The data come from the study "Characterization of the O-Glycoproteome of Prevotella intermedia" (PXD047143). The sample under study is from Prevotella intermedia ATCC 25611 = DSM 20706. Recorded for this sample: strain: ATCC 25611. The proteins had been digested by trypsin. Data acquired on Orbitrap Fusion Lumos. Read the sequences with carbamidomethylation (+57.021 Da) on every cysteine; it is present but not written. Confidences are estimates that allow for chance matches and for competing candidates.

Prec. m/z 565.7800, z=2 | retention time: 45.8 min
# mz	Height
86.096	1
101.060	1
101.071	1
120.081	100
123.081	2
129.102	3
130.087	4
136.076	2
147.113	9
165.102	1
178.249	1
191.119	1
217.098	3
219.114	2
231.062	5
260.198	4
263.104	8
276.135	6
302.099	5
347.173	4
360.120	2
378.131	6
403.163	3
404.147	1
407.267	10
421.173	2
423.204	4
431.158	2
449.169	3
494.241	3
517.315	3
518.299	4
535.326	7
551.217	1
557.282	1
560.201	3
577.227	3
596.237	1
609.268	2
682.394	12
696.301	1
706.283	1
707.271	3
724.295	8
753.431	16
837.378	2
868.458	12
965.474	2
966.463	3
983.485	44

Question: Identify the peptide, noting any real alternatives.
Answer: {"FDDAFQFIK": "near certain"}

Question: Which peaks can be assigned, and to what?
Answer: immonium F (120.08) | y8 (983.49) | y6 (753.43) | y5 (682.39) | y7 (868.46) | y3 (407.27) | y1 (147.11) | b2 (263.10) | b6 (724.30) | y4 (535.33) | b3 (378.13) | int(FQ) (276.14) | int(DDA) (302.10) | int(DD) (231.06) | y1-NH3 (130.09) | int(AFQ) (347.17) | int(FQF) (423.20) | y2 (260.20) | y4-NH3 (518.30) | b4 (449.17) | y8-NH3 (966.46) | int(AFQF) (494.24) | y1-H2O (129.10) | y4-H2O (517.32) | b6-NH3 (707.27) | a4 (421.17) | y8-H2O (965.47) | b4-H2O (431.16) | b3-H2O (360.12) | int(AF) (219.11) | immonium L/I (86.10) | b6-H2O (706.28) | int(AF-CO) (191.12) | immonium Q (101.07) | b5 (596.24) | a6 (696.30)

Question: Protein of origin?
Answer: Alpha-glucosidase (CTI16_01335, A0AAJ3RIE0), residues 604 to 612.

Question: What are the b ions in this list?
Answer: b2, b3, b4, b5 and b6.

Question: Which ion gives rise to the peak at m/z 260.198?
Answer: The ion observed at m/z 260.198 is y2. It represents the last 2 residues (IK), charge 1+.